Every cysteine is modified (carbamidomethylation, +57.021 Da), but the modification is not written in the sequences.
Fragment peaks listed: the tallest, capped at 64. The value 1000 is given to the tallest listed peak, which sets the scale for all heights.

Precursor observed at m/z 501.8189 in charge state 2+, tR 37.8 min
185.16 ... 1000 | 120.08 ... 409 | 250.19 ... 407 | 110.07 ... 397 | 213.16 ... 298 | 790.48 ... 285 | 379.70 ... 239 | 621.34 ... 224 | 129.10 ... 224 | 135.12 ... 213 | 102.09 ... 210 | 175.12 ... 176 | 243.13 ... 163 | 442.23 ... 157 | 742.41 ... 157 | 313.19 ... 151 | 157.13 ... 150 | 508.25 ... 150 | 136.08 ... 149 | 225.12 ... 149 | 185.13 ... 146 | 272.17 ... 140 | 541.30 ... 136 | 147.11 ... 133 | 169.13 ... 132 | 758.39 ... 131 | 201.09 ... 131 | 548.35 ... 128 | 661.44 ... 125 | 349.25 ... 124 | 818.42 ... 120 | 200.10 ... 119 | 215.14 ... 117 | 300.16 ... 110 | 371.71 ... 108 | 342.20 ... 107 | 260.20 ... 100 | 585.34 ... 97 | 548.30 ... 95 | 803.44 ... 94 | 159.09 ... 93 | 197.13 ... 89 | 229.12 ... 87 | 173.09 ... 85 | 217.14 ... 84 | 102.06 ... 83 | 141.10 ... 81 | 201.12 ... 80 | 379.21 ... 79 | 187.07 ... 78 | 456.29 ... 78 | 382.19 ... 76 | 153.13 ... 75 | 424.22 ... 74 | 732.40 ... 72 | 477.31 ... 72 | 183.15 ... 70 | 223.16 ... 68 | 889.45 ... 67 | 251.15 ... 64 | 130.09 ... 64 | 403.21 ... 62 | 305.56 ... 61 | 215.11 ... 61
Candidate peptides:
1. LVEIAQVPK[+6.0201], probability 0.99
Modifications: a heavy SILAC label on K9 | Calculated mass: 1001.6217 Da | Mass error: +1.6 ppm | Explained intensity: 34% | Bonds covered: 7 of 8 | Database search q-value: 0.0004 | Source protein: UTP--glucose-1-phosphate uridylyltransferase (Ugp2, Q91ZJ5) | Protein positions: 304-312 | Species: Mus musculus
Peaks accounted for:
mz,ion
185.16,a2
250.19,y2
213.16,b2
790.48,y7
135.12,y1-H2O
442.23,internal EIAQ
313.19,internal IAQ
548.35,y5
661.44,y6
349.25,y3
342.20,b3
102.06,immonium E
153.13,y1
477.31,y4

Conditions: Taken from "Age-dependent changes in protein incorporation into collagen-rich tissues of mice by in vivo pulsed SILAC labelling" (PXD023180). The sample was sourced from Mus musculus. Sample details: treatment: pulsed SILAC heavy lysine diet. The digesting enzyme was trypsin. Fragmentation = HCD.